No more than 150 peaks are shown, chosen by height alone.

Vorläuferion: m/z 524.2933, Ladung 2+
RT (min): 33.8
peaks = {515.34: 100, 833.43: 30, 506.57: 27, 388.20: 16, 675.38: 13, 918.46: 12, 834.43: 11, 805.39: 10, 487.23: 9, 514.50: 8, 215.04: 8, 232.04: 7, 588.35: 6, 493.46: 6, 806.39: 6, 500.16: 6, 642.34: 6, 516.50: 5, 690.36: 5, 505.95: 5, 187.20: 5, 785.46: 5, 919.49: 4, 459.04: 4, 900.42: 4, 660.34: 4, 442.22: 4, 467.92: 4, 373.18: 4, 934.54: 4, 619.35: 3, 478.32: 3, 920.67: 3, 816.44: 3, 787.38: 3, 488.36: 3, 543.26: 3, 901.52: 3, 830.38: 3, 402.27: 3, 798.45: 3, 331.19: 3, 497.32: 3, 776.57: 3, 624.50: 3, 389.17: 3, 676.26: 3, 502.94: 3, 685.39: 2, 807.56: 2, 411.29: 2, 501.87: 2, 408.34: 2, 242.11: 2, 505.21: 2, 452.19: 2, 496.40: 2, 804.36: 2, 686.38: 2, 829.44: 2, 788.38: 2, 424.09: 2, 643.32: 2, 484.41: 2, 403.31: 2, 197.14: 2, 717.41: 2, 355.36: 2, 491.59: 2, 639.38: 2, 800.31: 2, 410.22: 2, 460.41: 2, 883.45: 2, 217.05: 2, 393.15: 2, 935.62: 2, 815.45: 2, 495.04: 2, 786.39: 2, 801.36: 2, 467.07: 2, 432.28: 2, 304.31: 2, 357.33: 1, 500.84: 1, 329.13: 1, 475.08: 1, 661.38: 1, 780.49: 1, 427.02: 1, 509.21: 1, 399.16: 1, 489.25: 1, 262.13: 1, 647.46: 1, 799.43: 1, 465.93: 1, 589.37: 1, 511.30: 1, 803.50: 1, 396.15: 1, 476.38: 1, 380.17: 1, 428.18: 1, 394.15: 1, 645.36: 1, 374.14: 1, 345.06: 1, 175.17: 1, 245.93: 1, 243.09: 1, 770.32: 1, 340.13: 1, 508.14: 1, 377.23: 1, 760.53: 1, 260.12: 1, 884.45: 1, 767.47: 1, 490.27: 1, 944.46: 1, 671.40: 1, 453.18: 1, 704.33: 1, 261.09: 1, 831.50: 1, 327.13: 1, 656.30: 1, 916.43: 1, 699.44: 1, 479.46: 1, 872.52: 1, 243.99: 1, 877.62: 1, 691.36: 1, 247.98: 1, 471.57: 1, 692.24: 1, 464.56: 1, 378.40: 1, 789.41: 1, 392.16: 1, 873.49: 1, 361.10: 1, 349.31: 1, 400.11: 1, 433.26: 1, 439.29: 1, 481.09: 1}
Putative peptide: ITGTSTVGVGR
Reliability: 0.99
PTMs: none
Monoisotopic mass: 1046.5720 Da
Share of listed intensity explained: 48%
Backbone bonds with an ion: 8 of 10
Peptide ends: one end was not made by the enzyme
Order not shown by the fragments: G3-T4, G10-R11
Peaks accounted for:
mz,ion
187.20,a2
215.04,b2 or y2-NH3
232.04,y2
331.19,y3
373.18,b4
374.14,b4+i
388.20,y4
389.17,y4+i
442.22,b5-H2O
487.23,y5
488.36,y5+i
515.34,precursor-H2O²⁺
543.26,b6-H2O
588.35,y6
589.37,y6+i
642.34,b7-H2O
643.32,b7-H2O+i
660.34,b7
661.38,b7+i
675.38,y7
676.26,y7+i
798.45,b9-H2O
799.43,b9-H2O+i
833.43,y9
834.43,y9+i
934.54,y10
935.62,y10+i

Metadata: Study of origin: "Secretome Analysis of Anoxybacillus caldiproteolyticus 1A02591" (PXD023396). Sample species: Thermaerobacillus caldiproteolyticus. Experimental condition: strain: 1A02591; material: culture supernatant (secretome); medium: casein medium (0.3% casein, 0.2% yeast extract, artificial seawater, pH 7.5); time: 12 h growth at 55°C; extract: TCA/acetone precipitated proteins, trypsin digest; genome: JAEILW000000000. The enzyme used for digestion was trypsin. Spectra from LTQ Orbitrap Elite, fragmentation method CID. Fragment tolerance: 0.5 m/z.